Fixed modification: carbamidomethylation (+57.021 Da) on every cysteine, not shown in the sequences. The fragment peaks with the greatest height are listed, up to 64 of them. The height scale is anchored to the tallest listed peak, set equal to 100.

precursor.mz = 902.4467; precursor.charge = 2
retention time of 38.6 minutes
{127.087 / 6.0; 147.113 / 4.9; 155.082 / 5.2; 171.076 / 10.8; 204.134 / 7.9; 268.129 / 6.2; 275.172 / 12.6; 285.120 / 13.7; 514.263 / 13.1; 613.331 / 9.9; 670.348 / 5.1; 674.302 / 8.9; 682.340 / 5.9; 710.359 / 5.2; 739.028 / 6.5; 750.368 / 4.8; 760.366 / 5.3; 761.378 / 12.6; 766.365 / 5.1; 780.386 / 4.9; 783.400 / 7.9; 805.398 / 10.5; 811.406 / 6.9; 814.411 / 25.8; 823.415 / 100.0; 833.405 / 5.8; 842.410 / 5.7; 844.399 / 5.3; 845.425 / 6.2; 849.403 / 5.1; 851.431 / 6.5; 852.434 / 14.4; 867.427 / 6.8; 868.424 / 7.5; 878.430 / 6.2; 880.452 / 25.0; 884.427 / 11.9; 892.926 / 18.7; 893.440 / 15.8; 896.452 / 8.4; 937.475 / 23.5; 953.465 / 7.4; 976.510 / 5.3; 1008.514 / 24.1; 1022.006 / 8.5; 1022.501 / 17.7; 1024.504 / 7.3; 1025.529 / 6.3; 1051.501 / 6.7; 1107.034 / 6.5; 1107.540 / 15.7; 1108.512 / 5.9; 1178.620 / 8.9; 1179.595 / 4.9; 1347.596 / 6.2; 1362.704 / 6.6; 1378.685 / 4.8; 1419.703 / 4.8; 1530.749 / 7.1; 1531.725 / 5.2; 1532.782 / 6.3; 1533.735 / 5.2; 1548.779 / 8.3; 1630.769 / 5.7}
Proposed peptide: TGP(ox)P(ox)GPSGIAGPP(ox)GPP(ox)GAAGK
ID confidence: 0.65
Measured neutral mass: 1802.879 Da
Fragment assignments: 127.09: internal-GP-CO, 147.11: y1, 155.08: internal-GP, 171.08: internal-GP(ox), 204.13: y2, 268.13: internal-P(ox)GP, 275.17: y3, 613.33: y7, 670.35: y8, 710.36: y17 2+, 783.40: y9, 814.41: y19-H2O 2+, 823.42: y19 2+, 849.40: b10-H2O, 867.43: b10, 868.42: b10 isotope, 880.45: y10, 893.44: parent-H2O 2+, 937.48: y11, 1008.51: y12, 1178.62: y14, 1362.70: y16, 1532.78: y18

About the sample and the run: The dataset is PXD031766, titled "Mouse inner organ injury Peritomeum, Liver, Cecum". The sample was prepared from Mus musculus. Recorded for this sample: strain: C57BL/6J; genotype: wild type; material: peritoneum; site: original labeled patch; treatment: surface matrix labeling with NHS-biotin and distant injury; time: 24 hours post injury; extract: streptavidin pulldown of biotin-labeled matrix. Digestion was done with trypsin. Run on Q Exactive HF, fragmented with HCD.